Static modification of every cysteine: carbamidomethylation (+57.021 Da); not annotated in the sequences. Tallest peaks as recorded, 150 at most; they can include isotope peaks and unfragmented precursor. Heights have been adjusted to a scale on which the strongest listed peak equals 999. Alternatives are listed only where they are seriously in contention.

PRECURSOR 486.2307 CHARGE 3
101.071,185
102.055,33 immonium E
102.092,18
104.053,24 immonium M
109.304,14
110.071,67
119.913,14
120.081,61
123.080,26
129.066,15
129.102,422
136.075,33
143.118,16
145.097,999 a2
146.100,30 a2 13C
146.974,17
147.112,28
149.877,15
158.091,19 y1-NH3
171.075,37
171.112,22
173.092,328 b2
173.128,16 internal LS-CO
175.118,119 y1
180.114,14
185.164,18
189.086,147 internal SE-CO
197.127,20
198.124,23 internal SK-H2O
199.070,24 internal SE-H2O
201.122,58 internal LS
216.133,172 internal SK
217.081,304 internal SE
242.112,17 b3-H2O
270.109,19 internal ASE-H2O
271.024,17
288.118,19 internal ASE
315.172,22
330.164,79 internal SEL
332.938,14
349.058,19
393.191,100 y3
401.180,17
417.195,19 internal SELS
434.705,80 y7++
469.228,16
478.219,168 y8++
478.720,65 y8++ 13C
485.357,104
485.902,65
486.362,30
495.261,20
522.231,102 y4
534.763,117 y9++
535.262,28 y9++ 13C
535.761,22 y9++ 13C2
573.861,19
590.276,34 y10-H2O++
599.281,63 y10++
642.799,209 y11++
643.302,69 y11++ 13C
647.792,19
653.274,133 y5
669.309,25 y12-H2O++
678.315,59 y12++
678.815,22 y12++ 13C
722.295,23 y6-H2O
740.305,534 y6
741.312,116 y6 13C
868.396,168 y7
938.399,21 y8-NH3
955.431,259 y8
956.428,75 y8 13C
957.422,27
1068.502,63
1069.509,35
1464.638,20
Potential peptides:
- TASELSKSMESMR (99%)
Modified residues: none
Molecular formula: C57H101N17O23S2
Calculated mass: 1455.6698 Da
Error: +0.3 ppm
Backbone bonds with an ion: 11 of 12
From protein: Outer dense fiber protein 2 (ODF2, Q5BJF6)
Residues: 334-346
Organism: Homo sapiens
Observed mass: 1455.670 Da
Stretches of unproven order: S11-M12

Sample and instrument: The material is from Homo sapiens. Conditions of this sample: material: ejaculated spermatozoa. Cleavage enzyme: trypsin. The experiment used HCD for fragmentation.